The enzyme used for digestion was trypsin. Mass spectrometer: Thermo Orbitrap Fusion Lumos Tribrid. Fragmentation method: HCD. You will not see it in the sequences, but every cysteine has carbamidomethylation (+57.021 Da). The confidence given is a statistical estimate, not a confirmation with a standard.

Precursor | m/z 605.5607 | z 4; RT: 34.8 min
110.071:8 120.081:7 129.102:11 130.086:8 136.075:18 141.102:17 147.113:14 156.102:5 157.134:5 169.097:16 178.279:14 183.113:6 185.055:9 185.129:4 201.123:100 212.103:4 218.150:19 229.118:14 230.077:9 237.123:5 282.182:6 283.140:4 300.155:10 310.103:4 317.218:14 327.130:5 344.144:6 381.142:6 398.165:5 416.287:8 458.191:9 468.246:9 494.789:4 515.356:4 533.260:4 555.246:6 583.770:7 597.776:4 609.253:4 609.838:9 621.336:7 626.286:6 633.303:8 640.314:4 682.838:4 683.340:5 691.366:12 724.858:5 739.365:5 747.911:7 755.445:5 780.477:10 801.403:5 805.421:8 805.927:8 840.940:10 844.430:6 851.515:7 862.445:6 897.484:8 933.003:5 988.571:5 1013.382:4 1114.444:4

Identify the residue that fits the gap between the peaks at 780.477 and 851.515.
With a residue mass of 71.037, alanine (A) matches the gap of 71.038.

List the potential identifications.
N(deam)IDNPALADIYTEHAHQVVVAK
Match confidence: very likely, 95%

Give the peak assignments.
{"imm(H)": 110.071, "y1-H2O+": 129.102, "y1-NH3+": 130.086, "imm(Y)": 136.075, "internal-PA-CO": 141.102, "y1+": 147.113, "internal-AL-CO": 157.134, "internal-PA": 169.097, "internal-AL": 185.129, "a2+": 201.123, "internal-NP": 212.103, "y2+": 218.150, "b2+": 229.118, "internal-DN": 230.077, "internal-PAL": 282.182, "internal-NPA": 283.140, "internal-LAD": 300.155, "y3+": 317.218, "internal-DNP": 327.130, "b3+": 344.144, "internal-DNPA": 398.165, "y4+": 416.287, "b4+": 458.191, "internal-PALAD": 468.246, "y9++": 494.789, "y5+": 515.356, "b5+": 555.246, "b6-NH3+": 609.253, "y11++": 609.838, "b6+": 626.286, "y12++": 691.366, "b7+": 739.365, "y13++": 747.911, "y7+": 780.477, "y14++": 805.421, "y14++ isotope": 805.927, "y15++": 840.940, "y8+": 851.515, "y16++": 897.484, "y17++": 933.003, "y9+": 988.571}

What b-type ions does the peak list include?
b2, b3, b4, b5, b6 and b7.

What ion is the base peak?
Ion a2+ is the peak at m/z 201.123: the first 2 residues (NI), charge 1+, minus CO.